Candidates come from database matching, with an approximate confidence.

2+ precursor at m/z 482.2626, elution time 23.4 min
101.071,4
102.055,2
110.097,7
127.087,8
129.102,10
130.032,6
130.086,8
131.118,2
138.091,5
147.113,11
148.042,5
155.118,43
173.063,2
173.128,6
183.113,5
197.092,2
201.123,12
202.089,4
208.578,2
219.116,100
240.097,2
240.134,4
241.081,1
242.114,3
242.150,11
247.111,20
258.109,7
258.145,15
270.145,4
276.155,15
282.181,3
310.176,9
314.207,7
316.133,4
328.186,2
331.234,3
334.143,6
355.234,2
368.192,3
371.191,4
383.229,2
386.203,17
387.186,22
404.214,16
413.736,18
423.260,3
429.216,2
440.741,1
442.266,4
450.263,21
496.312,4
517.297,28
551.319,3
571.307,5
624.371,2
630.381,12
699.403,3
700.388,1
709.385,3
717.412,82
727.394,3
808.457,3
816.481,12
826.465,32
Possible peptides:
1) M(ox)VSLLQEK (prob. 99%)
Formula: C41H74N10O14S | Calculated mass: 962.5107 Da | Matched intensity: 72% | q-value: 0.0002
Fragment ions:
  147.11 y1+
  276.16 y2+
  404.21 y3+
  517.30 y4+
  630.38 y5+
  717.41 y6+
  816.48 y7+
  247.11 b2+
  334.14 b3+
  129.10 y1-H2O+
  130.09 y1-NH3+
  258.15 y2-H2O+
  386.20 y3-H2O+
  387.19 y3-NH3+
  699.40 y6-H2O+
  700.39 y6-NH3+
  183.11 b2-CH4SO+
  270.15 b3-CH4SO+
  316.13 b3-H2O+
  383.23 b4-CH4SO+
  429.22 b4-H2O+
  496.31 b5-CH4SO+
  624.37 b6-CH4SO+
  219.12 a2+
  450.26 prec-CH4SO++
  173.13 int. SL-CO
  201.12 int. SL
  240.10 int. QE-H2O
  242.15 int. LQ
  258.11 int. QE
  314.21 int. SLL
  355.23 int. LLQ
  371.19 int. LQE
  442.27 int. SLLQ
  101.07 imm(Q)
  102.06 imm(E)

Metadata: The material is from Homo sapiens. Proteins were digested with trypsin. Peptides were fragmented with HCD and the spectra were recorded on Q Exactive.